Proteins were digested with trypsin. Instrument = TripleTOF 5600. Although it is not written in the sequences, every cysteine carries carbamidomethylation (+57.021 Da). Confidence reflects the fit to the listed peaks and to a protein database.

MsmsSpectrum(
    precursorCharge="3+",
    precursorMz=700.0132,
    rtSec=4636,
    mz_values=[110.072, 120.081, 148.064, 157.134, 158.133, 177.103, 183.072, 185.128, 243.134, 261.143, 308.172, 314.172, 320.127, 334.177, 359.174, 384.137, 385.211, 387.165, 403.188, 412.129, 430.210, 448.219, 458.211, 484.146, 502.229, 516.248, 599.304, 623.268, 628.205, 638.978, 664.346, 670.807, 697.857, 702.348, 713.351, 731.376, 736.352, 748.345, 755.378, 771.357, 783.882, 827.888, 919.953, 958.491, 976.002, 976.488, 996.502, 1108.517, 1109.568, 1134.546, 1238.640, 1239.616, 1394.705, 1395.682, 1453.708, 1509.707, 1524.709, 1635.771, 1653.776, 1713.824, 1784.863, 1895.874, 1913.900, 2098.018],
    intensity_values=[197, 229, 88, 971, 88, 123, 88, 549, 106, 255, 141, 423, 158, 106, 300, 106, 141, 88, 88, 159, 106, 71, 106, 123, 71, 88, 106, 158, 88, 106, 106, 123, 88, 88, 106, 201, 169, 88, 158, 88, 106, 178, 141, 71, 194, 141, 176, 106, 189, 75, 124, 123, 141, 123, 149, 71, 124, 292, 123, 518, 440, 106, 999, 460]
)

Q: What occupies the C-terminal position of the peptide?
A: Glutamate, symbol E.

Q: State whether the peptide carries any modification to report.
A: No modifications to list.

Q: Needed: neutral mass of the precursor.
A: Result 2097.018 Da; calc: (m/z − 1.00728) × 3.

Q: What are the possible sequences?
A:
  AIEAGFDGVEIHGAHGYLIE: confident, 99%

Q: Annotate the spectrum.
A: 261.143 = y2+ | 731.376 = y6+ | 996.502 = y9+ | 1109.568 = y10+ | 1238.640 = y11+ | 1394.705 = y13+ | 697.857 = y13++ | 1509.707 = y14+ | 755.378 = y14++ | 1713.824 = y16+ | 1784.863 = y17+ | 1913.900 = y18+ | 185.128 = b2+ | 314.172 = b3+ | 385.211 = b4+ | 1239.616 = b12+ | 976.002 = b19++ | 243.134 = y2-H2O+ | 713.351 = y6-H2O+ | 1895.874 = y18-H2O+ | 157.134 = a2+ | 2098.018 = parent+ | 308.172 = int. IHG | 320.127 = int. GFD | 334.177 = int. GYL | 110.072 = imm H | 120.081 = imm F

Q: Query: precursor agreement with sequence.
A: The computed m/z is 700.0128; the error is therefore +0.5 ppm.

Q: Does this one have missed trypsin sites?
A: No site was missed.

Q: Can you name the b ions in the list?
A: b2, b3, b4, b12 and b19.